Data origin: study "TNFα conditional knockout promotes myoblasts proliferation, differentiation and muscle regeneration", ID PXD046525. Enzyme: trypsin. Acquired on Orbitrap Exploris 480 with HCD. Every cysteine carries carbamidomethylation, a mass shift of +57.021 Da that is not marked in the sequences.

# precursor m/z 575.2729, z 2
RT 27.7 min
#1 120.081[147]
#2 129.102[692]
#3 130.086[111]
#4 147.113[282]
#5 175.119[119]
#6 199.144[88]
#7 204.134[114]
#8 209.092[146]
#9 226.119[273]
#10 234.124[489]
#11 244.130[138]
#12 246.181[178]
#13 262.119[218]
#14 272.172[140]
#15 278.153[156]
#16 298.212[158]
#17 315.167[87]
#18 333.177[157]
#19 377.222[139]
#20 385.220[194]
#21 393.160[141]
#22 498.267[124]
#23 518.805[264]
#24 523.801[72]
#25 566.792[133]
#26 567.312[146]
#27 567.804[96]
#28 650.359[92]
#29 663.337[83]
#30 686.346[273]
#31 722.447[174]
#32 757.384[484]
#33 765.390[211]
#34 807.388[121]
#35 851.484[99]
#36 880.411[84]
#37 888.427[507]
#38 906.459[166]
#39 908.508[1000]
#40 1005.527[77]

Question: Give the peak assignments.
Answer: y1 (175.119) | y2 (272.172) | y4 (498.267) | y6 (686.346) | y7 (757.384) | y8 (888.427) | b2 (262.119) | b3 (393.160) | a2 (234.124) | F immonium (120.081)

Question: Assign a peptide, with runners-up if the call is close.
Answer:
1) NFMASTPEPR, 99%

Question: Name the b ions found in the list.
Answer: b2 and b3.

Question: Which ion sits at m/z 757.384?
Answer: For m/z 757.384, the assignment is y7: the last 7 residues (ASTPEPR), charge 1+.